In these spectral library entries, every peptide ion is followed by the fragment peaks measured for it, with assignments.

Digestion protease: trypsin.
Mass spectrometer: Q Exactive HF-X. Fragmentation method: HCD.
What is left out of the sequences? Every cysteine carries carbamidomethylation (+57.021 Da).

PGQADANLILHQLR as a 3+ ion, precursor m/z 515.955
m=110.071 i=16 [imm. H]; m=120.081 i=10; m=127.087 i=13 [a2]; m=129.102 i=5; m=136.075 i=11; m=147.113 i=4;
m=155.081 i=16 [b2]; m=169.061 i=5; m=172.108 i=7; m=173.128 i=4; m=175.118 i=21 [y1]; m=186.088 i=17 [int(GQ)];
m=187.072 i=5 [int(AD)]; m=199.181 i=4; m=201.124 i=7; m=216.124 i=3; m=251.149 i=4 [int(LH)]; m=255.145 i=4 [a3];
m=277.163 i=22 [y4++]; m=283.139 i=23 [b3]; m=288.203 i=9 [y2]; m=299.171 i=4 [int(ANL)]; m=301.116 i=7 [int(DAN)]; m=333.707 i=10 [y5++];
m=354.178 i=9 [b4]; m=372.152 i=4 [int(GQAD)]; m=384.188 i=4; m=390.247 i=7 [y6++]; m=399.234 i=4 [y3-NH3]; m=416.261 i=25 [y3];
m=423.199 i=3; m=446.791 i=4 [y7++]; m=451.191 i=4 [b5-H2O]; m=458.595 i=4; m=469.204 i=15 [b5]; m=503.809 i=4 [y8++];
m=539.328 i=5 [y9++]; m=540.238 i=6 [b6]; m=553.319 i=64 [y4]; m=596.269 i=4; m=596.840 i=7 [y10++]; m=632.362 i=17 [y11++];
m=637.255 i=17 [b7-NH3]; m=646.364 i=4; m=654.285 i=24 [b7]; m=666.403 i=100 [y5]; m=668.403 i=4; m=687.383 i=3 [y12-H2O++];
m=687.877 i=8 [y12-NH3++]; m=695.422 i=3; m=696.385 i=4 [y12++]; m=716.384 i=5 [y13-NH3++]; m=724.903 i=18 [y13++]; m=750.340 i=11 [b8-NH3];
m=762.454 i=4 [y6-NH3]; m=767.369 i=20 [b8]; m=779.488 i=43 [y6]; m=789.470 i=6; m=880.439 i=3 [b9]; m=892.574 i=12 [y7];
m=1006.609 i=7 [y8]; m=1077.658 i=4 [y9]; m=1192.665 i=6 [y10]; m=1263.705 i=7 [y11]
Conf.: 0.99